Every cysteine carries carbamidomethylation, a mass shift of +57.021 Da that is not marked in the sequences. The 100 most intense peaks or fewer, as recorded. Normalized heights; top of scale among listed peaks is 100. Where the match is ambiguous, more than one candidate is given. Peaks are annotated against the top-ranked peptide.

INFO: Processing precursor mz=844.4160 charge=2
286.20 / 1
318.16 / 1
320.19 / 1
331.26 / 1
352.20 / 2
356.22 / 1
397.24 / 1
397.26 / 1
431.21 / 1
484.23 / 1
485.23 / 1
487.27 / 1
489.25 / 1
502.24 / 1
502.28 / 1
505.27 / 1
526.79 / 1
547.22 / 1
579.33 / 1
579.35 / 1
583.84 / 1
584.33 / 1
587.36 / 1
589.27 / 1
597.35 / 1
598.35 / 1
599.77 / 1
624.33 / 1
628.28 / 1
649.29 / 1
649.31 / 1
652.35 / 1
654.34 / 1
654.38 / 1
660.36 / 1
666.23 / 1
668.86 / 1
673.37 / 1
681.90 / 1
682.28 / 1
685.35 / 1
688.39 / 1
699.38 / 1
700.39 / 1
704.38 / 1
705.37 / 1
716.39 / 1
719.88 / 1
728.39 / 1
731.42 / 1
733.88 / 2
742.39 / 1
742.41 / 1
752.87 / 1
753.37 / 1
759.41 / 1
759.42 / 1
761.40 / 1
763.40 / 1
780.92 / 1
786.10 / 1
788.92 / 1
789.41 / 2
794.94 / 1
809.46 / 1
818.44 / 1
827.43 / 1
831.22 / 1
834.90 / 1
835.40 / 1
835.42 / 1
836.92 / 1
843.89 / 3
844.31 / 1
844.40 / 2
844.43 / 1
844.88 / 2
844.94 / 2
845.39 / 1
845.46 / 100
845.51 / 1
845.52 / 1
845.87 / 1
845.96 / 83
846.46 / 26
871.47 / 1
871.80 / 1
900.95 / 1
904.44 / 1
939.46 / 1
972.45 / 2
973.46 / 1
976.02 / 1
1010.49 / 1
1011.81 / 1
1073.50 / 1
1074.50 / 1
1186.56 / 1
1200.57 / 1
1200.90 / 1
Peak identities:
* 352.20 = y2 +FW
* 972.45 = y8
* 1073.50 = y9 +T
* 502.24 = b5
* 716.39 = b7 +LT
* 397.24 = b4-H2O
* 484.23 = b5-H2O
* 587.36 = a6
* 973.46 = y8 13C
Peptide: ALTESLTPDHTVAFW
Conf.: very likely, 90%
Runners-up: none found
Mods: none
Elemental formula: C78H114N18O24
Calculated monoisotopic mass: 1686.8253 Da
Bond coverage: 4 of 14
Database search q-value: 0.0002
From protein: Arpin (ARPIN, Q7Z6K5)
Taxon: Homo sapiens

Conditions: Species of origin: Homo sapiens. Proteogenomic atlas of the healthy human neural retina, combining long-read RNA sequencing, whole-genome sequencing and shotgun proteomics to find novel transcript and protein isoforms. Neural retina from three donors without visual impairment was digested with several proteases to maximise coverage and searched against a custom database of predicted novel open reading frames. Recorded for this sample: material: neural retina; clinical group: healthy (no visual impairment). Enzyme: chymotrypsin. The instrument used was timsTOF Pro 2. Fragments were measured at unit resolution, so match them within 0.5 m/z.